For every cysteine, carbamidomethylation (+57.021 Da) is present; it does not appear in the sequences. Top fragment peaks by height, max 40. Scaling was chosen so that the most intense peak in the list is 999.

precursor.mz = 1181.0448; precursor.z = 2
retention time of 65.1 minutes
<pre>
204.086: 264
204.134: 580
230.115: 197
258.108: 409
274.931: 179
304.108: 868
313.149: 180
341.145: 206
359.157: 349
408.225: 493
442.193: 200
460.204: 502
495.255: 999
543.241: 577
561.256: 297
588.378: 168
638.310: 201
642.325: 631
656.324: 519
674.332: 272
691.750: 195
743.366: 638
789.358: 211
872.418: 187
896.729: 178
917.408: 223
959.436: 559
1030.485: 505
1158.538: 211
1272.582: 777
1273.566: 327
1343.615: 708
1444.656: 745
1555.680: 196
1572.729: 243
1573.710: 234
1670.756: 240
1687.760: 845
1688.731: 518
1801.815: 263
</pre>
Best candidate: TTQETIDQTANQASETFSGFGK 0.99
Modifications: none; Formula: C99H153N27O40; Mass error: -0.7 ppm; Bonds covered: 16 of 21; Protein match: Adiposis regulatory factor (ADIRF, Q2NKR5); Order not fixed by the main ion series: T1-E4, G19-F20, G21-K22
Peak labels: {"y2": 204.13, "y4": 408.23, "y5": 495.26, "y6": 642.33, "y7": 743.37, "y8": 872.42, "y9": 959.44, "y10": 1030.49, "y11": 1158.54, "y12": 1272.58, "y13": 1343.62, "y14": 1444.66, "y15": 1572.73, "y16": 1687.76, "b4": 460.20, "b5": 561.26, "b6": 674.33, "b7": 789.36, "b8": 917.41, "y15-NH3": 1555.68, "y16-NH3": 1670.76, "b3-H2O": 313.15, "b4-H2O": 442.19, "b5-H2O": 543.24, "b6-H2O": 656.32, "int TQ": 230.12, "int QE": 258.11, "int TQE-H2O": 341.15, "int TQE": 359.16}

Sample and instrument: Derived from Bos taurus. Sample details: material: anterior pituitary; time: 21 weeks of age. The proteins had been digested by trypsin. Which instrument and fragmentation? Q Exactive HF and HCD.